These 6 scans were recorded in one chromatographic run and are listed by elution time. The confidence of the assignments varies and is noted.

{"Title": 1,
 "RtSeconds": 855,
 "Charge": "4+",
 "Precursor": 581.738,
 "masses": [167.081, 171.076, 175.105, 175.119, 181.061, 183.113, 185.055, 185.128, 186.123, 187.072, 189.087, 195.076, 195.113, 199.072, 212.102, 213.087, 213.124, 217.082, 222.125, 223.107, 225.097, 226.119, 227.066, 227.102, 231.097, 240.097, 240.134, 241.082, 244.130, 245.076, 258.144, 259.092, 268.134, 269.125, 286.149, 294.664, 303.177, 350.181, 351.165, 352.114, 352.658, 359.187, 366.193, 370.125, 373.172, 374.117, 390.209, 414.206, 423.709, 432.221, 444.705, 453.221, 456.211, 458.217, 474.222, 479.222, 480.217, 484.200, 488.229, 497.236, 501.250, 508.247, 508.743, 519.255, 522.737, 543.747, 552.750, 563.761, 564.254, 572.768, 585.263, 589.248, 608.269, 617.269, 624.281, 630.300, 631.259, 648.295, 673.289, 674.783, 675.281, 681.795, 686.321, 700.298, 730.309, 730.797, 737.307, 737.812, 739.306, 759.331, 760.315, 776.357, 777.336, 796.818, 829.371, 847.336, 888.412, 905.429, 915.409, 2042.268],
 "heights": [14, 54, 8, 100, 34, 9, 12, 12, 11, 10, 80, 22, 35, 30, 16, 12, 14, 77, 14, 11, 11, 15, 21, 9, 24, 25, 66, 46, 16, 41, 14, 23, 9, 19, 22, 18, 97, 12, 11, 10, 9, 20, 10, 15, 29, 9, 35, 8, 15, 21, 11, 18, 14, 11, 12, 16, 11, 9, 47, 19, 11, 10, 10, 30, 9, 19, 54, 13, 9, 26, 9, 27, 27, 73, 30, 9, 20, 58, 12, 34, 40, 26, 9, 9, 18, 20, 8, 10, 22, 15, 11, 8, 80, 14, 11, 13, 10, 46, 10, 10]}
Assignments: none
Best hit: unknown
Neutral mass: 2322.923 Da

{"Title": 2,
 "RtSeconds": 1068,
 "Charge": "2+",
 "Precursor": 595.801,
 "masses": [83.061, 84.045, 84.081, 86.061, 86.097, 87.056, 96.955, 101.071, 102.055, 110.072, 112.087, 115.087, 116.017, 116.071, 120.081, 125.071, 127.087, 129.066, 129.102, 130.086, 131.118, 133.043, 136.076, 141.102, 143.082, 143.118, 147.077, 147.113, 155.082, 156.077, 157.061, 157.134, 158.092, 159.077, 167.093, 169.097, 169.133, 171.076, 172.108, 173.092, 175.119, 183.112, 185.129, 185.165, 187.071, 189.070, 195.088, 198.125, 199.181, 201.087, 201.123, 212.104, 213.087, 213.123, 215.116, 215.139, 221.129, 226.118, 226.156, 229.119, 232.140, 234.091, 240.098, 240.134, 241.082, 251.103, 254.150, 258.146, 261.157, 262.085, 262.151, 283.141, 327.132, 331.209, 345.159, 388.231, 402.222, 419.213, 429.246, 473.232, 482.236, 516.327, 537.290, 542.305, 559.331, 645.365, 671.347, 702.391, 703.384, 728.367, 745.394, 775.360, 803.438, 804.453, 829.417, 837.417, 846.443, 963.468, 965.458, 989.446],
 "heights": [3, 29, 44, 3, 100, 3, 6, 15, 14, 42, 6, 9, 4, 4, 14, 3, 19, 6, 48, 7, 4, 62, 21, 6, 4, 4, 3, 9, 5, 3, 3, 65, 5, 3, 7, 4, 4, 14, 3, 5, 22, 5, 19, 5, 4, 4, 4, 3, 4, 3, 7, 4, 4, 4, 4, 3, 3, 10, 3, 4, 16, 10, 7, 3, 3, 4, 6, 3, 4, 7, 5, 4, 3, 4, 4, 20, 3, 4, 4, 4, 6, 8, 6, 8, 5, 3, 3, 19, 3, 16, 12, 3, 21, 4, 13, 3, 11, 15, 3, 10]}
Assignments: none
Best hit: no reliable match
Neutral mass: 1189.587 Da

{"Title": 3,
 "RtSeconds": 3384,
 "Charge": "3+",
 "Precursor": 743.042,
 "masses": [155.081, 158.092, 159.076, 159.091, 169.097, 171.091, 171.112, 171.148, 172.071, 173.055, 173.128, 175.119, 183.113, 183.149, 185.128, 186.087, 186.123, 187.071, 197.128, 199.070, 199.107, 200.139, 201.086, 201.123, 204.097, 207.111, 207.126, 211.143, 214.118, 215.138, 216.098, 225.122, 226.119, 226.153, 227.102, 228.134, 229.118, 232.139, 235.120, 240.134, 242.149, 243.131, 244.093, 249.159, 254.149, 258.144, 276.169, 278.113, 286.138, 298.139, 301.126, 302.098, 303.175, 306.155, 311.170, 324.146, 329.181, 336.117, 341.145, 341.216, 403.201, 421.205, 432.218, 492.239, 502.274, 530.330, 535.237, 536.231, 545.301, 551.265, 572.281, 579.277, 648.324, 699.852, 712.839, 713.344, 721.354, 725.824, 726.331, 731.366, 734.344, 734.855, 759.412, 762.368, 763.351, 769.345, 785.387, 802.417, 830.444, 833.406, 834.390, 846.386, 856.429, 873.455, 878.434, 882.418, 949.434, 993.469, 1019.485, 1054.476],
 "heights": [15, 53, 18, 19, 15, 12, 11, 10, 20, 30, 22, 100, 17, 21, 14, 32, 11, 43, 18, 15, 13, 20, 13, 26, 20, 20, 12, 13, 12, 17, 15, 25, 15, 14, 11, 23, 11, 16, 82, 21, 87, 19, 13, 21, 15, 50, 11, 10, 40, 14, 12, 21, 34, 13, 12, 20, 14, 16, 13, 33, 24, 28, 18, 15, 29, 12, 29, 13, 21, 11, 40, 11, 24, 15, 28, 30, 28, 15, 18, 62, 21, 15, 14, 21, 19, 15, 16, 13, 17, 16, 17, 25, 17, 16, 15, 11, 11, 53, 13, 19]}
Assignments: y(1) +R 175.119, y(3) +NN 403.201, y(4) +V 502.274, y(6) +EK(carb) 802.417, y(7) +A 873.455, b(2) +FK 276.169, b(12)^2+ 713.344, y(1)-17 158.092, y(4)-17^2+ 243.131, y(6)-17 785.387, y(7)-17 856.429, y(8)-17 1019.485
Best hit: FKFPENSVELYAEK(carb)VNNR
Match confidence: 30%
Neutral mass: 2226.104 Da

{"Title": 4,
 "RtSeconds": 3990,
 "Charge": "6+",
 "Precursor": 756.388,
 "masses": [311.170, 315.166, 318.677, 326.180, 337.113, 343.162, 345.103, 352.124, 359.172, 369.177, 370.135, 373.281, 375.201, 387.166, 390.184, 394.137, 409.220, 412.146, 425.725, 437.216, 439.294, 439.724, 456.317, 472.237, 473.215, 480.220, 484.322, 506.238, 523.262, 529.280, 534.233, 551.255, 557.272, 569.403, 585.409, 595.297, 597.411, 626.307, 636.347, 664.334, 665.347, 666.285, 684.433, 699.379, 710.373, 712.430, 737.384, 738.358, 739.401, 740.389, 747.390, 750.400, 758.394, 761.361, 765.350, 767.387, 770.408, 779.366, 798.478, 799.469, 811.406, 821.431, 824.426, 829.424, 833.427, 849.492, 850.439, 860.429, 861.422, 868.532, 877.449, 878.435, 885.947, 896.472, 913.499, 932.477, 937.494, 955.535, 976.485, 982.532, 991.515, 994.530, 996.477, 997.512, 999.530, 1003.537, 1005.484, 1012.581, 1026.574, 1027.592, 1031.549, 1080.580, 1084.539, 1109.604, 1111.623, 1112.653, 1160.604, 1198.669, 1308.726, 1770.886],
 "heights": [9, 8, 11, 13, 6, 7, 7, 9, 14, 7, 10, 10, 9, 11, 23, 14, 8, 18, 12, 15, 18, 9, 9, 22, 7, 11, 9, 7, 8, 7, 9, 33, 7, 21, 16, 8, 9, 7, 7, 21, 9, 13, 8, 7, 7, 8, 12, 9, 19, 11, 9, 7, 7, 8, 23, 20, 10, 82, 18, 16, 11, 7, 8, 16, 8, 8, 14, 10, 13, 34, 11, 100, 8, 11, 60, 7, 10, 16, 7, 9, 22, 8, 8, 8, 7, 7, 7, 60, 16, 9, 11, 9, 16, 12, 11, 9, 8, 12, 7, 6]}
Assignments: none
Best hit: unknown
Neutral mass: 4532.284 Da

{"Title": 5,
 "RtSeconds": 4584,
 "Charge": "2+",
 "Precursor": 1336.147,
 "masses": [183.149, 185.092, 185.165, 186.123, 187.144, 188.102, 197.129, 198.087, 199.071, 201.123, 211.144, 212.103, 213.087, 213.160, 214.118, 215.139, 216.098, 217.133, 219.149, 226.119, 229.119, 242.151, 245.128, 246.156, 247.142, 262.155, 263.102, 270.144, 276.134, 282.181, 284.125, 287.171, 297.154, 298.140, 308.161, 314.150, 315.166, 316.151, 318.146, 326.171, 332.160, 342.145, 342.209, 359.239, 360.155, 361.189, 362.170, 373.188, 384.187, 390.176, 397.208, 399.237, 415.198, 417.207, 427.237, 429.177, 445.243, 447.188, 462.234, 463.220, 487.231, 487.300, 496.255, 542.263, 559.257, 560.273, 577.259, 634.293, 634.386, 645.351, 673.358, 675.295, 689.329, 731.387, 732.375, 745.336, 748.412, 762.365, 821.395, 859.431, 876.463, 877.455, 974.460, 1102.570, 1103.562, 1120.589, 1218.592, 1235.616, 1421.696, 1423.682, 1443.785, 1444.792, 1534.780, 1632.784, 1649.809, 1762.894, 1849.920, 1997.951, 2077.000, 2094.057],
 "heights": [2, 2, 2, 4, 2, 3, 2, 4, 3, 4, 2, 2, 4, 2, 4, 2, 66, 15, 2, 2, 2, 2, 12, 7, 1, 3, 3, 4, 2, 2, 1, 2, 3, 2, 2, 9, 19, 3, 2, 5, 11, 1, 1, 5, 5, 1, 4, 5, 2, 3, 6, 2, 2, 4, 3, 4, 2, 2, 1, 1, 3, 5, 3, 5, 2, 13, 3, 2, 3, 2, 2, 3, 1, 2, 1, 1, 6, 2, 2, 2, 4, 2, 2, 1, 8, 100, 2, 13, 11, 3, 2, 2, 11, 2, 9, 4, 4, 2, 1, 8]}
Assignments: y(2) +AR 246.156, y(3) +L 359.239, y(4) +Q 487.300, y(6) +NF 748.412, y(7) +Q 876.463, y(9) +PF 1120.589, y(10) +D 1235.616, y(11) +W 1421.696, y(12) +L 1534.780, y(13) +D 1649.809, y(14) +L 1762.894, y(15) +S 1849.920, y(17) +PF 2094.057, b(2) +TN 216.098, b(3) +V 315.166, b(4) +F 462.234, b(5) +D 577.259, y(6)-17 731.387, y(9)-17 1103.562, y(10)-17 1218.592, y(13)-17 1632.784, y(17)-17 2077.000, b(2)-18 198.087, b(2)-17 199.071, b(3)-18 297.154, b(3)-17 298.140, b(5)-18 559.257, a(2) 188.102, a(3) 287.171, internal-DP-28 185.092, internal-NV-28 186.123, internal-SL 201.123, internal-DP 213.087, internal-NV 214.118, internal-PF-28 217.133, internal-VF-28 219.149, internal-LD 229.119, internal-QL 242.151, internal-PF 245.128, internal-VF 247.142, internal-FD 263.102, internal-FQ 276.134, internal-PFS-18 314.150, internal-SLD 316.151, internal-PFS 332.160, internal-FDP 360.155, internal-NVF 361.189, internal-VFD 362.170, internal-PFQ 373.188, internal-FQN 390.176, internal-DLW 415.198, internal-PFSL 445.243, internal-DPFS 447.188, internal-FSLD 463.220, internal-PFQN 487.231, internal-PFSLD 560.273, internal-PFQNF 634.293, internal-PFSLDL 673.358
Best hit: TNVFDPFSLDLWDPFQNFQLAR at M+1
Match confidence: 85%
Formula: C126H176N30O35; Share of listed intensity explained: 82%; Bonds covered: 16 of 21; Neutral mass: 2670.279 Da (M+1 peak)

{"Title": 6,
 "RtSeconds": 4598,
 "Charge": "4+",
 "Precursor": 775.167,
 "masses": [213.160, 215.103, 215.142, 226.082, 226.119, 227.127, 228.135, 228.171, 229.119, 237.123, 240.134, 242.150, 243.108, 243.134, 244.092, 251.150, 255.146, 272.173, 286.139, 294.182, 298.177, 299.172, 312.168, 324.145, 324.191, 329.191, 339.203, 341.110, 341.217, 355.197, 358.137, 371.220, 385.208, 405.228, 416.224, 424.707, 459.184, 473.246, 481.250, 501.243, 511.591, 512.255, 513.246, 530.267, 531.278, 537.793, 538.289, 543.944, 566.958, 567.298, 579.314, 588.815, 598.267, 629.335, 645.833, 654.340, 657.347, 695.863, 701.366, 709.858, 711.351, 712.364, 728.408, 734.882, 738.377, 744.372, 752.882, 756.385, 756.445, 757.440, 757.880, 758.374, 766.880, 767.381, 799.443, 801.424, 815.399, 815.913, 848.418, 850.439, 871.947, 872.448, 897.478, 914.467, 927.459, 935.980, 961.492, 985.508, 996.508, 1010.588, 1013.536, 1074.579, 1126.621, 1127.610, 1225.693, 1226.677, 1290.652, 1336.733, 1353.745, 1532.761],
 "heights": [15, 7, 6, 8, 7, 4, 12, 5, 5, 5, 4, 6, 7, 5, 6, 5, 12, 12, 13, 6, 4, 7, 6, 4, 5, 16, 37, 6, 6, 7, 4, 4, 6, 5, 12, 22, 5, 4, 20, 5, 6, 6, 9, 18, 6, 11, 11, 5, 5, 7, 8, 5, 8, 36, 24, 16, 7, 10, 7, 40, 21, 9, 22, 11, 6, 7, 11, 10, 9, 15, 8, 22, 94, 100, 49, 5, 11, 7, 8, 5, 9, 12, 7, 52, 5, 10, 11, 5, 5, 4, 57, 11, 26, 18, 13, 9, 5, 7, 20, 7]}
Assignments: y(2) +PR 272.173, y(3) +G 329.191, y(4) +S 416.224, y(5) +N 530.267, y(6) +V 629.335, y(7) +V 728.408, y(8) +A 799.443, y(9) +D 914.467, y(10) +V 1013.536, y(11) +I 1126.621, y(12) +V 1225.693, y(13) +Q 1353.745, b(5) 598.267, b(6) +I 711.351, b(7) +H 848.418, b(7)^2+ 424.707, b(8) +L 961.492, b(8)^2+ 481.250, b(9) +L 1074.579, b(9)^2+ 537.793, b(11) +TD 1290.652, b(11)^2+ 645.833, b(12)^2+ +Q 709.858, b(13) +N 1532.761, b(13)^2+ 766.880, b(13)^3+ 511.591, b(14)^2+ +P 815.399, b(14)^3+ 543.944, b(15)^2+ +I 871.947, b(16)^2+ +Q 935.980, b(17)^2+ +V 985.508, b(17)^3+ 657.347, y(2)-17 255.146, y(3)-17 312.168, y(5)-18 512.255, y(5)-17 513.246, y(10)-17 996.508, y(13)-17 1336.733, b(10)-18^2+ 579.314, b(13)-18^2+ 757.880, b(13)-17^2+ 758.374, b(16)-17^2+ 927.459, internal-VI 213.160, internal-VD 215.103, internal-QV 228.135, internal-IQ 242.150, internal-QN 243.108, internal-EI 243.134, internal-DQ 244.092, internal-IH 251.150, internal-VDA 286.139, internal-PIQ 339.203, internal-IQV 341.217, internal-DQN 358.137, internal-VDAV 385.208, internal-TDQN 459.184, b(13)^2+ iso1 767.381, b(15)^2+ iso1 872.448
Best hit: HAM(ox)EIIHLLTDQNPIQVIVDAVVNSGPR at M+2
Match confidence: 95%
Formula: C135H223N39O42S; Share of listed intensity explained: 77%; Bonds covered: 21 of 27; Neutral mass: 3096.639 Da (M+2 peak)

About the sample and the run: Peptides were produced with trypsin as the protease. Fragmentation = HCD.